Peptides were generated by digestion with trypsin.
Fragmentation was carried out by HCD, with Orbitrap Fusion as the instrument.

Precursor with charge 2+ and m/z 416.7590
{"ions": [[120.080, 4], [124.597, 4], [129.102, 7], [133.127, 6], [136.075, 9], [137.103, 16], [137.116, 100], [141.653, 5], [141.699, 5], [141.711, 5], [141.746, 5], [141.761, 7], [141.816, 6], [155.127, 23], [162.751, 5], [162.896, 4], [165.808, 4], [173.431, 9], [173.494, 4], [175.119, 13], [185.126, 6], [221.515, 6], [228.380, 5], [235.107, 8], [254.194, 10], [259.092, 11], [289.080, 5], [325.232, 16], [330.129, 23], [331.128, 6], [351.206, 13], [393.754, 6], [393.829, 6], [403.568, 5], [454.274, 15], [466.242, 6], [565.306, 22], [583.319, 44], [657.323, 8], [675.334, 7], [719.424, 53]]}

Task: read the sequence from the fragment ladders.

Precursor m/z = 416.7590, charge = 2+, neutral mass = 831.503 Da.

y series, read from the C-terminus, beginning at water plus a proton (19.018):
y1 155.127: +136.109 = K(+8.01)
y2 254.194: +99.067 = V
y3 325.232: +71.038 = A
y4 454.274: +129.042 = E
y5 583.319: +129.045 = E
y6 719.424: +136.105 = K(+8.01)
From the end of the y ladder to the whole peptide (MH+): 113.09 = L/I

We match the spectrum to IK(+8.01)EEAVK(+8.01), calculated mass 831.504 Da. The masses do not tell L from I, so that choice is not read from the ladders.

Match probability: 0.99
Fragment annotation:
137.116,y1-H2O
155.127,y1
254.194,y2
325.232,y3
330.129,int(EEA)
454.274,y4
565.306,y5-H2O
583.319,y5
719.424,y6